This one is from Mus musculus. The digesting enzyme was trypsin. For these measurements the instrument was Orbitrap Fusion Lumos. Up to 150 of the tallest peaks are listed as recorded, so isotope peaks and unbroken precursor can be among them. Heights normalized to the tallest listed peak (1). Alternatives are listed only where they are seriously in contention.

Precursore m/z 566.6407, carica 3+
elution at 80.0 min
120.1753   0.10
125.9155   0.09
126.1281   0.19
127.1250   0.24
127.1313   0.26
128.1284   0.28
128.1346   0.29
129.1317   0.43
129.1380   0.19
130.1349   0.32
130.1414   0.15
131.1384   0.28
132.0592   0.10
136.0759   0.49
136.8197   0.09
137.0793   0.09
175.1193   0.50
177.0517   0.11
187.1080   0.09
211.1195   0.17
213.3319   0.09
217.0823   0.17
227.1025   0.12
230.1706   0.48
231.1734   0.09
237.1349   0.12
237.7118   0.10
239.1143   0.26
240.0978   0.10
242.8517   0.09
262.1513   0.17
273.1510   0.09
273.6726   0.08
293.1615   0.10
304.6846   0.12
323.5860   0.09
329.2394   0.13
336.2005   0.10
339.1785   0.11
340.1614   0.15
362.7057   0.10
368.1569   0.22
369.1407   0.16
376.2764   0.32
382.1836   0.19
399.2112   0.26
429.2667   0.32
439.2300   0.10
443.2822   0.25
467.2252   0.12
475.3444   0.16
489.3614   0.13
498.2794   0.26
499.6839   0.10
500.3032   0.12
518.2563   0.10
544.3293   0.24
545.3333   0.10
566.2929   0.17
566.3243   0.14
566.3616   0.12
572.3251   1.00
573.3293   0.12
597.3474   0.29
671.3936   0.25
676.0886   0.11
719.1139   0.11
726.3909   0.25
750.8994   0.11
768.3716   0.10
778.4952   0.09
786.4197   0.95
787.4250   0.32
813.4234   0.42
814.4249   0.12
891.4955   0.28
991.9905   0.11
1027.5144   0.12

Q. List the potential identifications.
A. [+229.1629]-VNEVDVSEVVHSR
Certainty: 0.99

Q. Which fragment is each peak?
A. b3 (572.3251) | b5 (786.4197) | y1 (175.1193) | cleaved tag (230.1706) | tag reporter (129.1317) | y7 (813.4234) | b5 M+1 (787.4250) | tag reporter (130.1349) | tag reporter (128.1346) | y5 (597.3474) | tag reporter (128.1284) | tag reporter (131.1384) | y3 (399.2112) | y4 (498.2794) | tag reporter (127.1313) | y6 (726.3909) | b2 (443.2822) | b4 (671.3936) | tag reporter (127.1250) | a3 (544.3293) | y3-NH3 (382.1836) | tag reporter (129.1380) | tag reporter (126.1281) | SE internal (217.0823) | y2 (262.1513) | tag reporter (130.1414) | b1 (329.2394) | y9 (1027.5144) | y7 M+1 (814.4249) | VH internal (237.1349) | b3 M+1 (573.3293) | a3 M+1 (545.3333) | cleaved tag M+1 (231.1734) | VS internal (187.1080)

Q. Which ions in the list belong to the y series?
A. y1, y2, y3, y4, y5, y6, y7 and y9.

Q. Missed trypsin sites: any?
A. The peptide contains none.